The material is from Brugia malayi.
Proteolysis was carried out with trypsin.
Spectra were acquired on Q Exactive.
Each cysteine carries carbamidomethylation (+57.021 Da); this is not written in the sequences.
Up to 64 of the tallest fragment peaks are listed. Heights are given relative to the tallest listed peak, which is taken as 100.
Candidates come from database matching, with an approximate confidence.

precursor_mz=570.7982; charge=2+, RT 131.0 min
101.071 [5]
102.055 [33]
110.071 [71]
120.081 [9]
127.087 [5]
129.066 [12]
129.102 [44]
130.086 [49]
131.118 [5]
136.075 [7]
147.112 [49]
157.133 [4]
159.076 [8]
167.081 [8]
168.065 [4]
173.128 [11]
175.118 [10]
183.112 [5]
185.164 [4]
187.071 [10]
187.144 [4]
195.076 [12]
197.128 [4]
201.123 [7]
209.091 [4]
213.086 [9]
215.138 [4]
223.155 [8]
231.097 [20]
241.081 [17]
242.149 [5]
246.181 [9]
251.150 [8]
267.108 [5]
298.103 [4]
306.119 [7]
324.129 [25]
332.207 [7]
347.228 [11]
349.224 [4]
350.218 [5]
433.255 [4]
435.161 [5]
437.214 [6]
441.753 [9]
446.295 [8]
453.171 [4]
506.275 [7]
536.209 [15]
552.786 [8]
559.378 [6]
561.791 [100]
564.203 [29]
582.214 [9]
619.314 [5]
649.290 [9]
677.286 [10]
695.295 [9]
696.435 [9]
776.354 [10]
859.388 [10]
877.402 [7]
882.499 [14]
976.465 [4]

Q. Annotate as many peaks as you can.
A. 102.06: a1, 110.07: immonium H, 129.10: y1-H2O, 130.09: y1-NH3, 147.11: y1, 159.08: internal EG-CO, 173.13: internal VT-CO, 183.11: internal VT-H2O, 187.07: internal EG, 201.12: internal VT, 223.16: internal HL-CO, 231.10: a2, 241.08: b2-H2O, 246.18: y2, 251.15: internal HL, 267.11: internal EH, 298.10: b3-H2O, 306.12: internal GEH-H2O, 324.13: internal GEH, 347.23: y3, 350.22: internal HLV, 437.21: internal GEHL, 441.75: y8^2+, 446.30: y4, 453.17: internal EGEH, 506.28: y9^2+, 559.38: y5, 561.79: precursor-H2O^2+, 564.20: b5-H2O, 582.21: b5, 677.29: b6-H2O, 695.30: b6, 696.44: y6, 776.35: b7-H2O, 877.40: b8-H2O, 882.50: y8, 976.47: b9-H2O

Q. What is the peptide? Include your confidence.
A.
1. EEGEHLVTVK (confidence 99%)

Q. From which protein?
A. Bm6990 (Bm6990, A0A1U7F3R9), residues 1558 to 1567 (not unique: other genes encoding it, 1).